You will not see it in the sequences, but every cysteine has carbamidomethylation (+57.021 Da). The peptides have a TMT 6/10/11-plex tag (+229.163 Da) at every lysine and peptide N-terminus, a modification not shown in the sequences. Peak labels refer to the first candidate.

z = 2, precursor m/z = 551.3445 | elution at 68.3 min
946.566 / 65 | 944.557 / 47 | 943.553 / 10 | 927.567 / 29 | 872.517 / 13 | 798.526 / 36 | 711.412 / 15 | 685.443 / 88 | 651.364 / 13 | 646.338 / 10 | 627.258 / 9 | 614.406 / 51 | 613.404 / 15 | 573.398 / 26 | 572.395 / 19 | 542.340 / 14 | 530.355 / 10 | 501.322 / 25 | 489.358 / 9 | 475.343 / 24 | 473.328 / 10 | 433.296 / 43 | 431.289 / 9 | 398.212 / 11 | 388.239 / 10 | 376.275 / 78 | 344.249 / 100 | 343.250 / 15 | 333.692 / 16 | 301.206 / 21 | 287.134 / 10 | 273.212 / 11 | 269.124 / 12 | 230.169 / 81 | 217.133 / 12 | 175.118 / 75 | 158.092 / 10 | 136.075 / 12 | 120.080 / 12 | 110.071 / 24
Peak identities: {"175.118": "y1 +R", "388.239": "b2 +GT", "501.322": "b3 +L", "614.406": "b4 +L", "685.443": "b5 +A", "798.526": "b6 +I", "927.567": "b7 +E", "158.092": "y1-17", "287.134": "y2-17", "473.328": "a3", "542.340": "parent-18(2+)", "230.169": "tag ion"}
Possible sequences: {"GTLLAIER": "very strong, 99%"}
Modifications: only the fixed ones | Calculated mass: 1100.6756 Da | Intensity explained: 40% | Protein match: Thrombospondin 1 (THBS1, A0ABI7YQD1) | Taxon: Felis catus

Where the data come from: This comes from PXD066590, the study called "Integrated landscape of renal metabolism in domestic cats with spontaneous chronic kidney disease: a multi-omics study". Taxonomy: Felis catus. Recorded for this sample: material: kidney cortex. For digestion, trypsin was used. Source instrument: Orbitrap Fusion Lumos.